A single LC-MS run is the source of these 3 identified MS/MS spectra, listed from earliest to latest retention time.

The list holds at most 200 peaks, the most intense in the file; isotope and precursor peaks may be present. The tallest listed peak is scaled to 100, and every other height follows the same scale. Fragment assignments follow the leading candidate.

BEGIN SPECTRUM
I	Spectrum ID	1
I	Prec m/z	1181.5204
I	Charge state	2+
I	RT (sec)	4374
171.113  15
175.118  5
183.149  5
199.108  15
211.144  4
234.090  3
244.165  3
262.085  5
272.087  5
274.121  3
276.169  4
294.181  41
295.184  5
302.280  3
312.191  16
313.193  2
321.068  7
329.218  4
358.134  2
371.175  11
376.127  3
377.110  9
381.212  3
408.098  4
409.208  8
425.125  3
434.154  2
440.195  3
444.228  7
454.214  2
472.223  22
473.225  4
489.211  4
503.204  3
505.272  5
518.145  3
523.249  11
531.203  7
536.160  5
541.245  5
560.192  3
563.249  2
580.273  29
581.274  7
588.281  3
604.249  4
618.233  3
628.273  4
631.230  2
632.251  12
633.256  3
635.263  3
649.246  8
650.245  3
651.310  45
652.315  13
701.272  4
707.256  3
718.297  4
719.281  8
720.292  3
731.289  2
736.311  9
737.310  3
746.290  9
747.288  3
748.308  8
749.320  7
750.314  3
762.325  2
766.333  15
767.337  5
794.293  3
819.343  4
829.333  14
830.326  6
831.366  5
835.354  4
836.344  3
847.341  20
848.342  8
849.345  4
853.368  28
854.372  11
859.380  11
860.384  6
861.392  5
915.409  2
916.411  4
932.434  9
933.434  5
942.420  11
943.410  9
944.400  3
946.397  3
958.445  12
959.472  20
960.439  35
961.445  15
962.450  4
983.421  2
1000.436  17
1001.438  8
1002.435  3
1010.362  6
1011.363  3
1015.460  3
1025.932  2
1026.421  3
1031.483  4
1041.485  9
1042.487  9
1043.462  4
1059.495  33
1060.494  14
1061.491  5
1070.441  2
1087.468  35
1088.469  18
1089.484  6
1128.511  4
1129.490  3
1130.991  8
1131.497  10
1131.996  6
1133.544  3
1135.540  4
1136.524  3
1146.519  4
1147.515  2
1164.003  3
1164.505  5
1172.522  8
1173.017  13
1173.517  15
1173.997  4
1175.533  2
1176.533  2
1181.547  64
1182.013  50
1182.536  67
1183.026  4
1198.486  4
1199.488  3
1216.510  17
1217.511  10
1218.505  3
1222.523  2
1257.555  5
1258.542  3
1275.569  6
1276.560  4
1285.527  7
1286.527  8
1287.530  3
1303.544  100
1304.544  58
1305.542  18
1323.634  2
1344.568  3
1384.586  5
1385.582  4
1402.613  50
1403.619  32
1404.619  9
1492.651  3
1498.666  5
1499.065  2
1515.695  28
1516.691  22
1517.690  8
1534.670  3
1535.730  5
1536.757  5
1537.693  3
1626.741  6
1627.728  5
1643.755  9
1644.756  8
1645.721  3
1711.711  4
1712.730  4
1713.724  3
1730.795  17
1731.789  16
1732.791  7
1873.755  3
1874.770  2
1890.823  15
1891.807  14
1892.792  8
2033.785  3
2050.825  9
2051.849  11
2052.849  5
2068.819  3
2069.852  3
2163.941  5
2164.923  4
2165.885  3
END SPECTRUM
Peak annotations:
| m/z | ion |
|---|---|
| 294.181 | y_2 +FK |
| 409.208 | y_3 +D |
| 523.249 | y_4 +N |
| 580.273 | y_5 +G |
| 651.310 | y_6 +A |
| 766.333 | y_7 +D |
| 853.368 | y_8 +S |
| 1000.436 | y_9 +F |
| 1087.468 | y_10 +S |
| 1216.510 | y_11 +E |
| 1303.544 | y_12 +S |
| 1402.613 | y_13 +V |
| 1515.695 | y_14 +L |
| 1643.755 | y_15 +Q |
| 1730.795 | y_16 +S |
| 1890.823 | y_17 +C[Carbamidomethyl] |
| 2050.825 | y_18 +C[Carbamidomethyl] |
| 1025.932 | y_18^2 |
| 2163.941 | y_19 +L |
| 1130.991 | y_20^2 +P |
| 199.108 | b_2 +TP |
| 312.191 | b_3 +L |
| 472.223 | b_4 +C[Carbamidomethyl] |
| 632.251 | b_5 +C[Carbamidomethyl] |
| 719.281 | b_6 +S |
| 847.341 | b_7 +Q |
| 1059.495 | b_9 +LV |
| 1146.519 | b_10 +S |
| 1275.569 | b_11 +E |
| 1711.711 | b_15 |
| 276.169 | y_2-H2O |
| 563.249 | y_5-NH3 |
| 835.354 | y_8-H2O |
| 836.344 | y_8-NH3 |
| 983.421 | y_9-NH3 |
| 1070.441 | y_10-NH3 |
| 1198.486 | y_11-H2O |
| 1285.527 | y_12-H2O |
| 1286.527 | y_12-NH3 |
| 1384.586 | y_13-H2O |
| 1498.666 | y_14-NH3 |
| 1626.741 | y_15-NH3 |
| 454.214 | b_4-H2O |
| 701.272 | b_6-H2O |
| 829.333 | b_7-H2O |
| 830.326 | b_7-NH3 |
| 942.420 | b_8-H2O |
| 943.410 | b_8-NH3 |
| 1041.485 | b_9-H2O |
| 1128.511 | b_10-H2O |
| 1129.490 | b_10-NH3 |
| 1257.555 | b_11-H2O |
| 1258.542 | b_11-NH3 |
| 1492.651 | b_13-NH3 |
| 171.113 | a_2 |
| 444.228 | a_4 |
| 819.343 | a_7 |
| 1172.522 | parent-H2O^2 |
| 183.149 | int PL-CO |
| 211.144 | int PL |
| 274.121 | int LC[Carbamidomethyl] |
| 321.068 | int C[Carbamidomethyl]C[Carbamidomethyl] |
| 358.134 | int DAGN |
| 371.175 | int PLC[Carbamidomethyl] |
| 376.127 | int C[Carbamidomethyl]SQ |
| 408.098 | int C[Carbamidomethyl]C[Carbamidomethyl]S |
| 434.154 | int LC[Carbamidomethyl]C[Carbamidomethyl] |
| 489.211 | int C[Carbamidomethyl]SQL |
| 531.203 | int PLC[Carbamidomethyl]C[Carbamidomethyl] |
| 536.160 | int C[Carbamidomethyl]C[Carbamidomethyl]SQ |
| 618.233 | int PLC[Carbamidomethyl]C[Carbamidomethyl]S |
| 746.290 | int PLC[Carbamidomethyl]C[Carbamidomethyl]SQ |
| 295.184 | y_2+i |
| 313.193 | b_3+i |
| 473.225 | b_4+i |
| 581.274 | y_5+i |
| 633.256 | b_5+i |
| 652.315 | y_6+i |
| 747.288 | int PLC[Carbamidomethyl]C[Carbamidomethyl]SQ+i |
| 767.337 | y_7+i |
| 848.342 | b_7+i |
| 849.345 | b_7+2i |
| 854.372 | y_8+i |
| 1001.438 | y_9+i |
| 1002.435 | y_9+2i |
| 1042.487 | b_9-H2O+i |
| 1060.494 | b_9+i |
| 1061.491 | b_9+2i |
| 1088.469 | y_10+i |
| 1131.497 | y_20^2+i |
| 1131.996 | y_20^2+2i |
| 1147.515 | b_10+i |
| 1173.017 | parent-H2O^2+i |
| 1173.517 | parent-H2O^2+2i |
| 1199.488 | y_11-H2O+i |
| 1217.511 | y_11+i |
| 1218.505 | y_11+2i |
| 1287.530 | y_12-NH3+i |
| 1304.544 | y_12+i |
| 1305.542 | y_12+2i |
| 1385.582 | y_13-H2O+i |
| 1403.619 | y_13+i |
| 1404.619 | y_13+2i |
| 1516.691 | y_14+i |
| 1517.690 | y_14+2i |
| 1644.756 | y_15+i |
| 1731.789 | y_16+i |
| 1732.791 | y_16+2i |
Ranking:
- TPLC[Carbamidomethyl]C[Carbamidomethyl]SQLVSESFSDAGNDFK (confidence 0.99)
Calculated mass: 2361.0253 Da
Error: +0.4 ppm
Intensity explained: 66%
Bond coverage: 19 of 20
Residues whose order the peaks leave open: F20-K21

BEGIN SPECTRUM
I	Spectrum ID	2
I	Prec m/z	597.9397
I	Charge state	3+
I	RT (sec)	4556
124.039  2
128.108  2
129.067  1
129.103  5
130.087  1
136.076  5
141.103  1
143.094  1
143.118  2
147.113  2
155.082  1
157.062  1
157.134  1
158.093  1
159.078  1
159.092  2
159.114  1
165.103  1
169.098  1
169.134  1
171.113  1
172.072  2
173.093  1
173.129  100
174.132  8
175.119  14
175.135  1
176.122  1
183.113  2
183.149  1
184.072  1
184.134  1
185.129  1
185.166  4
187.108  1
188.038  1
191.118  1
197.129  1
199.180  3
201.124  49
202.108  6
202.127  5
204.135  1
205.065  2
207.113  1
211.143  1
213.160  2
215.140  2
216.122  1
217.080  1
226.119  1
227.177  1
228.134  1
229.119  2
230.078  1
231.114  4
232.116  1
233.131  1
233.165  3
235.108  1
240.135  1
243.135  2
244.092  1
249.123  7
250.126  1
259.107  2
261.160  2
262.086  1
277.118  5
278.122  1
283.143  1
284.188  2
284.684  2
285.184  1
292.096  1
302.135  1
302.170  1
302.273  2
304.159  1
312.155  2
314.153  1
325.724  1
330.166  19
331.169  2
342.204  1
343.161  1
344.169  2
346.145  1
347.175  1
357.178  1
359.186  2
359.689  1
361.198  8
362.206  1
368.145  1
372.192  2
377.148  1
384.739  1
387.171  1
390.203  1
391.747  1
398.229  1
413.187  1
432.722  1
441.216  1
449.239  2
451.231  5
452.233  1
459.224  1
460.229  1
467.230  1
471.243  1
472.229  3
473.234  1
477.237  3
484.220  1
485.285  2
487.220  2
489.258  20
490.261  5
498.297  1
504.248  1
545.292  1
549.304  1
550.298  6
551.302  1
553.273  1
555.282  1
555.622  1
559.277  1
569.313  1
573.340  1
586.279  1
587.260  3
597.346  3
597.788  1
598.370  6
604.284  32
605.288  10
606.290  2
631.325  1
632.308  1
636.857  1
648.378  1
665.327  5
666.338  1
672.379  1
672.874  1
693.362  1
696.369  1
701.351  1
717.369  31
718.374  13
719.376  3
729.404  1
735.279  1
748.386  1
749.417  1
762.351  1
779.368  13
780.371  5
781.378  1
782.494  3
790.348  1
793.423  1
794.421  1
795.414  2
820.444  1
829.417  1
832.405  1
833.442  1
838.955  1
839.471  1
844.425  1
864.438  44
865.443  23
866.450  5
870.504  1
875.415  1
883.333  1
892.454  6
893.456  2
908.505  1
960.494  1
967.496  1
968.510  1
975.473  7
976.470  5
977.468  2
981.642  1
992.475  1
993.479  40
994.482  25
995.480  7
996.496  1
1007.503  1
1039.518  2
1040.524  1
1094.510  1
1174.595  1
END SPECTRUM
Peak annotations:
| m/z | ion |
|---|---|
| 175.119 | y_1 +R |
| 304.159 | y_2 +E |
| 451.231 | y_3 +F |
| 226.119 | y_3^2 |
| 550.298 | y_4 +V |
| 665.327 | y_5 +D |
| 779.368 | y_6 +N |
| 892.454 | y_7 +I |
| 1039.518 | y_8 +F |
| 205.065 | b_2 +GM[Oxidation] |
| 292.096 | b_3 +S |
| 158.093 | y_1-NH3 |
| 387.171 | b_4-H2O |
| 735.279 | b_7-H2O |
| 883.333 | b_8-NH3 |
| 176.122 | y_1+i |
| 452.233 | y_3+i |
| 551.302 | y_4+i |
| 780.371 | y_6+i |
| 781.378 | y_6+2i |
| 893.456 | y_7+i |
| 1040.524 | y_8+i |
Ranking:
- GM[Oxidation]SIM[Oxidation]NSFINDVFER (confidence 0.90)
Calculated mass: 1790.7968 Da
Error: +0.3 ppm
Intensity explained: 9%
Bond coverage: 10 of 14
Residues whose order the peaks leave open: G1-M2, I4-S7
Apparently also in the isolation window: SLEFLDQWR/2 at m/z 597.30, with b_2 201.124, b_3 330.166, y_2 361.198, b_4 477.237, y_3 489.258, y_4 604.284, y_5 717.369, y_6 864.438, y_7 993.479

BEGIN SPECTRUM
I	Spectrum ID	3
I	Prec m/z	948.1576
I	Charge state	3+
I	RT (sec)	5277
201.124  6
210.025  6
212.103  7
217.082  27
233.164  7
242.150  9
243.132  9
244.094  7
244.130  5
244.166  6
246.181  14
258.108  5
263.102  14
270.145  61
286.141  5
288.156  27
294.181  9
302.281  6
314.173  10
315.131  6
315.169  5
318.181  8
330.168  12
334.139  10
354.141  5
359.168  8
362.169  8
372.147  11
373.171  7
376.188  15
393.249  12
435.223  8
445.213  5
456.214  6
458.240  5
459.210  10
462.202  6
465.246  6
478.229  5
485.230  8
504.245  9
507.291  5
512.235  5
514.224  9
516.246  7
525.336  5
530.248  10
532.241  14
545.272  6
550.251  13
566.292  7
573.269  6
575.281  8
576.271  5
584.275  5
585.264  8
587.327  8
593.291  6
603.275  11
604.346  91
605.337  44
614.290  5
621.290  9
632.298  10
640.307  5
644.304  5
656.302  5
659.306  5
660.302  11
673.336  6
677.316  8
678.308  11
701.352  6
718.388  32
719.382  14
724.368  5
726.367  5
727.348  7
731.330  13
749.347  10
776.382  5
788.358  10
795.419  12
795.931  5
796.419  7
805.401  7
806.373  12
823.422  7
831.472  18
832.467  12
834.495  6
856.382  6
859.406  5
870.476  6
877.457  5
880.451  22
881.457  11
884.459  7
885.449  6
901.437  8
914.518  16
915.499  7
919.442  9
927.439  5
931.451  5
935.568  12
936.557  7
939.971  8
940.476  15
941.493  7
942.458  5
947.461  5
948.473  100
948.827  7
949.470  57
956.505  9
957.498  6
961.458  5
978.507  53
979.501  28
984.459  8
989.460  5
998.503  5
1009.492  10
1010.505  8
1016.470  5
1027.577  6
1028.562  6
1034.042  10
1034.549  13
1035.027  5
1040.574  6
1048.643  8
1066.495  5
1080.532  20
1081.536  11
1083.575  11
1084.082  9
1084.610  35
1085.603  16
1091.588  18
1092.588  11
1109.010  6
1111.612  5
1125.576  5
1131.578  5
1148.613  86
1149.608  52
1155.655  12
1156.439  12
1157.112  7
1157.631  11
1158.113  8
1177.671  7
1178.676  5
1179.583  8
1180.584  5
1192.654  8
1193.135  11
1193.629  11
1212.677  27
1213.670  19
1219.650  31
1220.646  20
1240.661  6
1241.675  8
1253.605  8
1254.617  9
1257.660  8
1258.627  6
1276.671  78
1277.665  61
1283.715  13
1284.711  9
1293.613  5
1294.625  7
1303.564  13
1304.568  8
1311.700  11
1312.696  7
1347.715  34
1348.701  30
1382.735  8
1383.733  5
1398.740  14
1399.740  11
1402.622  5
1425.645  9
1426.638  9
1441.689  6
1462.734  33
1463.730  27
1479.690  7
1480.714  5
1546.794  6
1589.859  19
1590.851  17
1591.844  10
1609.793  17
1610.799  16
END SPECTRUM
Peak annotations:
| m/z | ion |
|---|---|
| 294.181 | y_2 +FK |
| 834.495 | y_7 |
| 935.568 | y_8 +T |
| 1048.643 | y_9 +L |
| 1177.671 | y_10 +E |
| 1589.859 | y_13 +PEW |
| 1034.042 | y_17^2 |
| 1083.575 | y_18^2 +V |
| 1157.112 | y_19^2 +F |
| 217.082 | b_2 +SE |
| 330.168 | b_3 +L |
| 459.210 | b_4 +E |
| 530.248 | b_5 +A |
| 677.316 | b_6 +F |
| 776.382 | b_7 +V |
| 1253.605 | b_11 |
| 1479.690 | b_13 +PE |
| 1348.701 | b_23^2 |
| 1148.613 | y_19-NH3^2 |
| 512.235 | b_5-H2O |
| 659.306 | b_6-H2O |
| 1034.549 | y_17^2+i |
| 1084.082 | y_18^2+i |
| 1178.676 | y_10+i |
| 1254.617 | b_11+i |
| 1590.851 | y_13+i |
| 1591.844 | y_13+2i |
Ranking:
- SELEAFVADKYPEWELTADKIIFK (confidence 0.99)
Calculated mass: 2841.4477 Da
Error: +1.2 ppm
Intensity explained: 14%
Bond coverage: 14 of 23
Residues whose order the peaks leave open: S1-E2, A8-Y11, P12-E13, A18-I22
Apparently also in the isolation window: SSIFDAGAGIM[Oxidation]LNPNFVK/2 at m/z 948.98, with y_2 246.181, b_3 288.156, y_3 393.249, b_4 435.223, y_4 507.291, b_5 550.251, y_5 604.346, b_6 621.290, b_7 678.308, y_6 718.388, b_8 749.347, b_9 806.373, y_7 831.472, y_8 978.507, b_11 1066.495, y_9 1091.588, y_11 1219.650, y_12 1276.671, b_13 1293.613, y_13 1347.715, y_14 1462.734

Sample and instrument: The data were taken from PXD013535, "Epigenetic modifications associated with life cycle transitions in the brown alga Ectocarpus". Taxonomy: Ectocarpus siliculosus. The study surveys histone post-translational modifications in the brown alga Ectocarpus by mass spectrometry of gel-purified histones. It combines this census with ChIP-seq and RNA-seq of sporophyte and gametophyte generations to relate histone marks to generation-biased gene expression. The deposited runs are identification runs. Histones acid-extracted from isolated nuclei, TCA-precipitated, separated on 14% SDS-PAGE; bands excised and digested with trypsin/LysC (or chymotrypsin, ArgC, elastase); nanoLC-MS/MS on Q Exactive HF-X or TripleTOF 6600, Mascot search. Conditions of this sample: strain: Ec32; material: histones from isolated nuclei; extract: acid-extracted histones, SDS-PAGE gel band, protease digest. Cleaved with trypsin. The instrument in this experiment was Q Exactive HF-X; ions were fragmented by HCD.